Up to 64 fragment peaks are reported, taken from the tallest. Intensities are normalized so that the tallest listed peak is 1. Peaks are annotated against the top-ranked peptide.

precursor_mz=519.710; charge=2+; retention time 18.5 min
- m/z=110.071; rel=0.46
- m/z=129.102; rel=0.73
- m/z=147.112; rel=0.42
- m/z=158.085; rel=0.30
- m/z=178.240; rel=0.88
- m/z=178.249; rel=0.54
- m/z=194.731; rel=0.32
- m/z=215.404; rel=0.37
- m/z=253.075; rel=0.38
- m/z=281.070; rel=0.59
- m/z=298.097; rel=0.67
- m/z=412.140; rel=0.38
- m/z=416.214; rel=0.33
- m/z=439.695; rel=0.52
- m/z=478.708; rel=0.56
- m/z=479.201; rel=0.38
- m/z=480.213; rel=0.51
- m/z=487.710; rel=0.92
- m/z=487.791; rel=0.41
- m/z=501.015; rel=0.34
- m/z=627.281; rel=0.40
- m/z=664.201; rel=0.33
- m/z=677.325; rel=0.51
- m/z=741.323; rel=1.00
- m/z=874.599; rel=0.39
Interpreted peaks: 147.112 -> y1, 480.213 -> y4, 627.281 -> y5, 741.323 -> y6, 439.695 -> y7++, 298.097 -> b2, 412.140 -> b3, 129.102 -> y1-H2O, 416.214 -> y4-CH4SO, 677.325 -> y6-CH4SO, 487.710 -> prec-CH4SO++, 110.071 -> immonium H
Best match: C(+57.02)HNFGM(+15.99)EK
ID confidence: 99%
Modified residues: carbamidomethylation on C1 and oxidation on M6
Formula: C42H63N13O14S2
Cleavages seen: 5 of 7
Residues whose order the peaks leave open: G5-E7

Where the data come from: The sample was prepared from Prevotella intermedia ATCC 25611 = DSM 20706. Enzyme used for proteolysis: trypsin. Fragmentation was carried out by HCD, with Orbitrap Fusion Lumos as the instrument.